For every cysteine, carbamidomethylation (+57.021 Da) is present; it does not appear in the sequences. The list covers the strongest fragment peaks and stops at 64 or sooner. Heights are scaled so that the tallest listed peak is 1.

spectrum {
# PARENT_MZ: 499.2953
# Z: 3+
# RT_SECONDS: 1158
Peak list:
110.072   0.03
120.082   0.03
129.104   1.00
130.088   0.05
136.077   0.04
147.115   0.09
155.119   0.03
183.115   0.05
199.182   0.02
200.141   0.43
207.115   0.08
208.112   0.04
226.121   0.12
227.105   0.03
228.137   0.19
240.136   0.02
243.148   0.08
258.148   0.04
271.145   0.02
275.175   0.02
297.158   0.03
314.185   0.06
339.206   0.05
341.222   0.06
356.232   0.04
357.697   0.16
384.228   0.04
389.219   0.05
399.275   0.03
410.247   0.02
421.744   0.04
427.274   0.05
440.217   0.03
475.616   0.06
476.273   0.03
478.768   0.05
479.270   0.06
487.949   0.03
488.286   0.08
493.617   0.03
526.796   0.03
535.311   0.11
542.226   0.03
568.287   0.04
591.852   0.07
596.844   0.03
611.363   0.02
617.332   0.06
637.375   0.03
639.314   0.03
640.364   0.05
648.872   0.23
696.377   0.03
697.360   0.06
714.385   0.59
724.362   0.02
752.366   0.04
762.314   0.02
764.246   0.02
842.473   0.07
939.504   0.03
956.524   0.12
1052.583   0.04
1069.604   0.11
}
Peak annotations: 147.12: y1 +K; 275.18: y2 +Q; 389.22: y3 +N; 488.29: y4 +V; 617.33: y5 +E; 714.39: y6 +P; 357.70: y6^2+; 421.74: y7^2+ +K; 956.52: y8 +N; 478.77: y8^2+; 1069.60: y9 +L; 535.31: y9^2+; 591.85: y10^2+ +I; 648.87: y11^2+ +N; 475.62: y12^3+ +K; 200.14: b2 +AK; 314.19: b3 +N; 427.27: b4 +I; 611.36: b11^2+; 129.10: y1-H2O; 130.09: y1-NH3; 258.15: y2-NH3; 696.38: y6-H2O; 697.36: y6-NH3; 939.50: y8-NH3; 1052.58: y9-NH3; 526.80: y9-NH3^2+; 640.36: y11-NH3^2+; 183.12: b2-NH3; 297.16: b3-NH3; 410.25: b4-NH3; 637.38: b6-NH3; 399.28: a4; 493.62: precursor-NH3^3+; 227.11: internal PE; 228.14: internal NI; 243.15: internal KN; 341.22: internal NIL; 356.23: internal KNI; 440.22: internal PEVN
Peptide call: AKNILNKPEVNQK 99%
Modifications: none
Molecular formula: C65H114N20O20
Theoretical neutral mass: 1494.8518 Da
Mass error: +8.2 ppm
Intensity explained: 82%
Bonds covered: 12 of 12
From protein: Kinesin-like protein KIF11 (KIF11, P52732)
Species: Homo sapiens
Residues the ladder does not order: none

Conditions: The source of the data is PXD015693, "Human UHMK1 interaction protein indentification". The sample was obtained from Homo sapiens. Sample details: strain: HEK293T; material: cells; extract: anti-Flag M2 immunoprecipitate, SDS-PAGE gel; method: LCQ Classic ion trap MS/MS. The protein sample was treated with trypsin for digestion. Spectra were acquired by HCD fragmentation.